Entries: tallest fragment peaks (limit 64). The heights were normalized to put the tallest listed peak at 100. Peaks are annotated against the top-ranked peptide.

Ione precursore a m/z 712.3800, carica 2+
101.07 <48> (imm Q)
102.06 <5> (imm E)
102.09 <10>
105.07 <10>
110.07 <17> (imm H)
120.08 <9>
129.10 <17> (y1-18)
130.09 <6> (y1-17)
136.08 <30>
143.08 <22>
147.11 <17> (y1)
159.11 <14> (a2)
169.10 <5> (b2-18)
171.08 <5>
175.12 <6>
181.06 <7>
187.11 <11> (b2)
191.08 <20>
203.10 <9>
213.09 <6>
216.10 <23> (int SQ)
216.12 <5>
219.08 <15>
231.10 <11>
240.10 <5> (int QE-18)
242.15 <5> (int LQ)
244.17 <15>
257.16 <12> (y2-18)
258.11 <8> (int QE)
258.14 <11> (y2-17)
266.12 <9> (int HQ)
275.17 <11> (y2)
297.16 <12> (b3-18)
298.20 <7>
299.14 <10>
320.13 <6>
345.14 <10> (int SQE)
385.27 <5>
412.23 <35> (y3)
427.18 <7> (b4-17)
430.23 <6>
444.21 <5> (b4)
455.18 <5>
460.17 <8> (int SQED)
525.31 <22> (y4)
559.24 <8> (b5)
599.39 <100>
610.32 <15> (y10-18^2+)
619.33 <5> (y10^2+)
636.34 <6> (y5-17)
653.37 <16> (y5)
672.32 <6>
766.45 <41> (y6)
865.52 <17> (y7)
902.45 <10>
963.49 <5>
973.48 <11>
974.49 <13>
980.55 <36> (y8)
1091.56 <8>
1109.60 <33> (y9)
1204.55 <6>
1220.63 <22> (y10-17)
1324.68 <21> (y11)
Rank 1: VSQEDVLQLHQK (prob. 99%)
Mods: none; Elemental formula: C61H102N18O21; Calculated monoisotopic mass: 1422.7467 Da; Precursor mass error: -0.9 ppm; Explained intensity: 59%; Cleavages seen: 11 of 11; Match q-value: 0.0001; From protein: Proteasome subunit beta (psmb5, Q6IQD0); Protein positions: 252-263; Taxon: Danio rerio; Neutral mass: 1422.745 Da; Order taken from the database: none

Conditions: Biological source: Danio rerio. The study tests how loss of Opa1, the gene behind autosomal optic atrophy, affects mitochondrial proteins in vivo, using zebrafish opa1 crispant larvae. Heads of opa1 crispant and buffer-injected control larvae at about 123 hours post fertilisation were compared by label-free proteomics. Conditions of this sample: material: larval heads. The sample was digested using trypsin. Acquisition was done on Q Exactive. The peak lists were processed by MaxQuant, which moves fragments of known charge to their 1+ m/z.